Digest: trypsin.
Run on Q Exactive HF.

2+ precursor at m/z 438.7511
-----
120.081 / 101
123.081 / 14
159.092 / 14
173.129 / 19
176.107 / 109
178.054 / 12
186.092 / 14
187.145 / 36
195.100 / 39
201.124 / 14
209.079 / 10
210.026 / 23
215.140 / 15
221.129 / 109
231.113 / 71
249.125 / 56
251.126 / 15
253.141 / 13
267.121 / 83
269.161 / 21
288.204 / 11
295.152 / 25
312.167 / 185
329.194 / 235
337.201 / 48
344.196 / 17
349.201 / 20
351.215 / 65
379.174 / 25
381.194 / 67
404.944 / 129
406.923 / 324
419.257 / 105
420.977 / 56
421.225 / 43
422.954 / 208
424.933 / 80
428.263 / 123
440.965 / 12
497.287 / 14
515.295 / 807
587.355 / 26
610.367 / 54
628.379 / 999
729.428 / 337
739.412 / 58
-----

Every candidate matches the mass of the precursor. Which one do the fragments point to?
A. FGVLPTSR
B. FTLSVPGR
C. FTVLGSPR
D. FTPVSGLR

B (FTLSVPGR).

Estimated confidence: high
Peak assignments:
m/z 329.194: y3
m/z 428.263: y4
m/z 515.295: y5
m/z 628.379: y6
m/z 729.428: y7
m/z 249.125: b2
m/z 312.167: y3-NH3
m/z 497.287: y5-H2O
m/z 610.367: y6-H2O
m/z 231.113: b2-H2O
m/z 344.196: b3-H2O
m/z 221.129: a2
m/z 173.129: int. LS-CO
m/z 187.145: int. TL-CO
m/z 201.124: int. LS
m/z 215.140: int. TL
m/z 120.081: immonium F